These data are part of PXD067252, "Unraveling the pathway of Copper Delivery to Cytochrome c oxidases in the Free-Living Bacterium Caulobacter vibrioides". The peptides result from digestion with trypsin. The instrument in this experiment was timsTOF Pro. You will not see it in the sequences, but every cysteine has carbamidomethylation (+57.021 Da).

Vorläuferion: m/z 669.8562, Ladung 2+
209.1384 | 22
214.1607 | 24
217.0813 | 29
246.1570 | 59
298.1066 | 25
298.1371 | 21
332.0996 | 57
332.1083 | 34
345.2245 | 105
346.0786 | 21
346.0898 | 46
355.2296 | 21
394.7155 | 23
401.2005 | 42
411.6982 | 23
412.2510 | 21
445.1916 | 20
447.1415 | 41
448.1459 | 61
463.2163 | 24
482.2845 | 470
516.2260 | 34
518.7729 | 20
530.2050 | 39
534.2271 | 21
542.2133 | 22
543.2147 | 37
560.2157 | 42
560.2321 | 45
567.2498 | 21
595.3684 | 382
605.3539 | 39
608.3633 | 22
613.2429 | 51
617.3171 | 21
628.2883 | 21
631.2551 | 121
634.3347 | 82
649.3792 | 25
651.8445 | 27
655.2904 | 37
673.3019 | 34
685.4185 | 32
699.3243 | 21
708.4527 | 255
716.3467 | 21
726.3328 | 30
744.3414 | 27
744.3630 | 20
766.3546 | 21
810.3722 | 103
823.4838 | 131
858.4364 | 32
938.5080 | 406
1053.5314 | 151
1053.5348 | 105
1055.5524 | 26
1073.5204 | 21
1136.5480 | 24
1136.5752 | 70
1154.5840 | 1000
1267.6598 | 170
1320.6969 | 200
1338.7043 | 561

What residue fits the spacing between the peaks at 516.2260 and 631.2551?
Measured gap 115.0291 versus residue mass 115.0269: a match to aspartate (D).

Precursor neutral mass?
1337.698 Da, which is the difference m/z − 1.00728 multiplied by 2.

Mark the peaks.
m/z 246.1570: y2
m/z 345.2245: y3
m/z 482.2845: y4
m/z 595.3684: y5
m/z 708.4527: y6
m/z 823.4838: y7
m/z 412.2510: y7(2+)
m/z 938.5080: y8
m/z 1053.5314: y9
m/z 1154.5840: y10
m/z 1267.6598: y11
m/z 634.3347: y11(2+)
m/z 401.2005: b4
m/z 516.2260: b5
m/z 631.2551: b6
m/z 744.3414: b7
m/z 1136.5752: y10-18
m/z 613.2429: b6-18
m/z 726.3328: b7-18
m/z 716.3467: a7
m/z 1338.7043: precursor
m/z 217.0813: int. TD
m/z 332.1083: int. TDD
m/z 346.0898: int. DDD
m/z 445.1916: int. LTDD

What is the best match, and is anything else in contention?
ALTDDDLLHVAR [very strong]